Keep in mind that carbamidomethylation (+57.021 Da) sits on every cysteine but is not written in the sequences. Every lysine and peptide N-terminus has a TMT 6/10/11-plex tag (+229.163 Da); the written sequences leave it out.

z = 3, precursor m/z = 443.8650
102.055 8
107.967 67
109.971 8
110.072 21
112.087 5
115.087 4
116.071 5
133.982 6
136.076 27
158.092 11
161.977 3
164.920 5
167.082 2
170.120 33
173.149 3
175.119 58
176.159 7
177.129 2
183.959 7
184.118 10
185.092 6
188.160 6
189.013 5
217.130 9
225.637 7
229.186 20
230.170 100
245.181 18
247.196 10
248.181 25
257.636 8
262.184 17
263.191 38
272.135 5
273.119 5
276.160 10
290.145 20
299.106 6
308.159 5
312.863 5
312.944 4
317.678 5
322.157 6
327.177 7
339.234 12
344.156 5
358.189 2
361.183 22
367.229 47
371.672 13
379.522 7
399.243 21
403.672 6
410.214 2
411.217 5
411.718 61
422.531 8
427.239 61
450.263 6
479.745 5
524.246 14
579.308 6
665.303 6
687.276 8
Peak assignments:
230.170  tag ion
175.119  y1
367.229  b1
136.076  imm. Y
361.183  y3
110.072  imm. H
290.145  y2
524.246  y4
339.234  a1
158.092  y1-NH3
184.118  b1(2+)
257.636  b2(2+)
422.531  prec-CH4SO(3+)
687.276  y5
102.055  imm. E
322.157  b3(2+)
403.672  b4(2+)
450.263  b2-CH4SO
579.308  b3-CH4SO
344.156  y3-NH3
273.119  y2-NH3
272.135  y2-H2O
112.087  imm. R-NH3
What it could be: {"HM(+15.99)EM(+31.99)YADR": "90%"}
Modified residues: oxidation on M2 and dioxidation on M4; Calculated mass: 1328.5692 Da; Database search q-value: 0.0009; Species: Mus musculus

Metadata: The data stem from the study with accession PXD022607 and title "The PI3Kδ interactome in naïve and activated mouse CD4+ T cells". The sample was taken from Mus musculus. Protease used: trypsin. The instrument in this experiment was Q Exactive Plus; ions were fragmented by HCD.